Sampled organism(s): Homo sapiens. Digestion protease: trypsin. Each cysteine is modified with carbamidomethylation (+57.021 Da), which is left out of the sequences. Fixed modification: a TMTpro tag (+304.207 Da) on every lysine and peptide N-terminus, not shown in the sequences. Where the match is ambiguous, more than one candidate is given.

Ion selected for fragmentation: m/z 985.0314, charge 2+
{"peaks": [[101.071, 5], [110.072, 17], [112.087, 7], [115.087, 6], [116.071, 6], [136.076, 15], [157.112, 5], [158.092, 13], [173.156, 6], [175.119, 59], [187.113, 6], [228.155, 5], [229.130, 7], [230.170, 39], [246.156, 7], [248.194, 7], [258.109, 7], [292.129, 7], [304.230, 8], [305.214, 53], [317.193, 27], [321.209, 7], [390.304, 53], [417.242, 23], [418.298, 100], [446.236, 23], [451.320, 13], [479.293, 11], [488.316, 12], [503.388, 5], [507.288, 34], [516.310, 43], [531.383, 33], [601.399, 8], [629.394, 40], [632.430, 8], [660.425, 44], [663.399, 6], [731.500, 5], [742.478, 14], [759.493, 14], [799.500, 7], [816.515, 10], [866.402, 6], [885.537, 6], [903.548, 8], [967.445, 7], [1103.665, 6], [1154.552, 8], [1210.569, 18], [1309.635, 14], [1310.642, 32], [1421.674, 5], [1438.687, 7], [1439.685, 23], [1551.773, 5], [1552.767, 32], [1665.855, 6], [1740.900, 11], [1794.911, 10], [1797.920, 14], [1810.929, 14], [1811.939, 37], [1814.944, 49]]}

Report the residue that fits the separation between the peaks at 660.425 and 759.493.
Gap: 99.068 | Match: valine (V) | Residue mass: 99.068

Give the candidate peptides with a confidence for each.
* LLEVGSVTYQEEAAR	very strong, 99%

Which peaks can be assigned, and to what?
imm Q	101.071
imm R-NH3	112.087
imm Y	136.076
y1-NH3+	158.092
y1+	175.119
y2-NH3+	229.130
y2+	246.156
int(QE)	258.109
int(YQ)	292.129
intact tag	305.214
y3+	317.193
a1+	390.304
b1+	418.298
y4+	446.236
a2+	503.388
b2+	531.383
a3+	632.430
b3+	660.425
a4+	731.500
b4+	759.493
b5+	816.515
y7+	866.402
b6-H2O+	885.537
b6+	903.548
y8+	967.445
b8+	1103.665
y11+	1210.569
y12+	1309.635
y13+	1438.687
y14+	1551.773

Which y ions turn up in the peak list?
y1, y2, y3, y4, y7, y8, y11, y12, y13 and y14.